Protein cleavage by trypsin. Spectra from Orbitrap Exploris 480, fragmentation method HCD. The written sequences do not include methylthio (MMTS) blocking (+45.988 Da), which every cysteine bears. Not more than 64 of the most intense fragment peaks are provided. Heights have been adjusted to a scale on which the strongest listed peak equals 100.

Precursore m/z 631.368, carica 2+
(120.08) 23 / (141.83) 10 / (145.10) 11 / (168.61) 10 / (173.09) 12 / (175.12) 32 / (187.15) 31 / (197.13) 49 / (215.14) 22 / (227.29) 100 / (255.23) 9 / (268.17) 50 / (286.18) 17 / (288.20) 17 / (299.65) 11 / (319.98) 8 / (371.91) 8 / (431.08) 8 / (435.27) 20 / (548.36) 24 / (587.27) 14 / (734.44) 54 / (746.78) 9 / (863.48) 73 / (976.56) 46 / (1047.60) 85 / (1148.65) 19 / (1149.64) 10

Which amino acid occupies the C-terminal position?
Arginine (R).

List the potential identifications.
1) LTALEWLFLR - 0.99

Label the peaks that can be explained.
[(175.12, "y1"), (288.20, "y2"), (435.27, "y3"), (548.36, "y4"), (734.44, "y5"), (863.48, "y6"), (976.56, "y7"), (1047.60, "y8"), (1148.65, "y9"), (215.14, "b2"), (286.18, "b3"), (197.13, "b2-H2O"), (268.17, "b3-H2O"), (187.15, "a2"), (145.10, "int TA-CO"), (173.09, "int TA"), (120.08, "imm F")]

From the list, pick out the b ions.
b2 and b3.